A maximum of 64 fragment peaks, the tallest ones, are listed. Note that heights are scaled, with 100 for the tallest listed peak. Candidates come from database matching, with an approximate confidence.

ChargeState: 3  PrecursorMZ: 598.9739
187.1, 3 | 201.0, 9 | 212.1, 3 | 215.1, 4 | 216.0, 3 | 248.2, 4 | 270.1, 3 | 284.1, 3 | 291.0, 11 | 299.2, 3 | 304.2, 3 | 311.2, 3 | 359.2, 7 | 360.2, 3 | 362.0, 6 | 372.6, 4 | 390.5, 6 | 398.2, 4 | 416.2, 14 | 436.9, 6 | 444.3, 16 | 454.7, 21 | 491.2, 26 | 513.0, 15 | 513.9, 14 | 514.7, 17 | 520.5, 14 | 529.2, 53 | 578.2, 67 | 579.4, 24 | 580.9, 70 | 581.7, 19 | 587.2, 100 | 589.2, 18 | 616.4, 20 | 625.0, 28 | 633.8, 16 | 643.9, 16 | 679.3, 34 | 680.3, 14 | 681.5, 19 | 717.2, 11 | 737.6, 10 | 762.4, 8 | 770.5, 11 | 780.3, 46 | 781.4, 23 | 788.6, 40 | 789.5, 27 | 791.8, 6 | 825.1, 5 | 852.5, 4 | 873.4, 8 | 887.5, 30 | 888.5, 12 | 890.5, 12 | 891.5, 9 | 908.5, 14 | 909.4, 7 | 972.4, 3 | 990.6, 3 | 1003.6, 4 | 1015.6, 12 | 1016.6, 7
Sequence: LSSQISTAVQTTSENTK (50%) or LSSQLSTAVQTTSENTK (50%)
The I/L forms fit the peaks equally well.
Observed mass: 1793.900 Da
Fragment assignments (first sequence):
y(5) 578.2
b(5) 529.2
y(7) 780.3
b(8) 788.6
y(6) 679.3
b(9) 887.5
y(12)-H2O++ 625.0
b(8) isotope 789.5
y(4) 491.2
y(5) isotope 579.4
y(7) isotope 781.4
y(8)++ 454.7
b(6) 616.4
y(13)-H2O++ 681.5
b(9)++ 444.3
b(13)-H2O++ 643.9
y(12)++ 633.8
y(8) 908.5
y(6) isotope 680.3
b(4) 416.2
b(10) 1015.6
b(9) isotope 888.5
b(8)-H2O 770.5
b(7) or b(14)++ 717.2
b(2) 201.0
y(7)-H2O 762.4
b(10) isotope 1016.6
y(8) isotope 909.4
y(3) 362.0
b(16)++ 825.1
b(4)-H2O 398.2
y(2) 248.2
b(3)-H2O 270.1

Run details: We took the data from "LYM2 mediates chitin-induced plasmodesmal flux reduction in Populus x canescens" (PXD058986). Species sampled: Populus tremula x Populus alba. Leaf extract chitin magnetic-bead pull-down, SDS-PAGE, excised gel region in-gel trypsin digest, C18 stage tip; nanoLC on Acclaim PepMap RSLC, Orbitrap Velos Pro, data-dependent top15 CID in ion trap (MaxQuant peak lists). Experimental condition: strain: INRA 717-1B4; material: leaf; extract: chitin bead affinity pull-down, SDS-PAGE gel slice in-gel tryptic digest. Digestion of the proteins employed trypsin. Data acquired on LTQ Orbitrap Velos. Fragment tolerance: 0.5 m/z.